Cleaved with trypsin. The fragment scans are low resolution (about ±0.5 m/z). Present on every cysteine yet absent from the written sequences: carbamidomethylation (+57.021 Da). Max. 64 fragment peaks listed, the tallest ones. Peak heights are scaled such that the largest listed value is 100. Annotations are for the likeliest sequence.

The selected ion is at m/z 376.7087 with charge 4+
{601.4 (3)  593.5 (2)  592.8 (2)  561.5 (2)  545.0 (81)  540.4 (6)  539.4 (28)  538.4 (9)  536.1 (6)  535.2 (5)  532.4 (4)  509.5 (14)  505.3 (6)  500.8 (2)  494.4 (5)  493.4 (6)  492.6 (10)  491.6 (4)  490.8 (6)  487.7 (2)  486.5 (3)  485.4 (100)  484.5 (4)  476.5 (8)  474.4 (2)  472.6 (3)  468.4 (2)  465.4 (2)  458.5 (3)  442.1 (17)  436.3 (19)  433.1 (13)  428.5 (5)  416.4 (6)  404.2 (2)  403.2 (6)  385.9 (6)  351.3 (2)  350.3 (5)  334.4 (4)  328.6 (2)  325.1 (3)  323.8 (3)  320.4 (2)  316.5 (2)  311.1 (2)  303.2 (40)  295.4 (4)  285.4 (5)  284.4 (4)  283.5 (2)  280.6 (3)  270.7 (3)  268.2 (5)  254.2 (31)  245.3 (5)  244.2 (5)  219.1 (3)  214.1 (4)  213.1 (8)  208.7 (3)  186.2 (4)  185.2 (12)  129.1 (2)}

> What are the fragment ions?
485.4 = y8(2+), 545.0 = b11(2+), 303.2 = y2, 436.3 = b5, 509.5 = b10(2+), 416.4 = y3

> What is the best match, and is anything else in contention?
VHAAGVNRPDALQR (99%)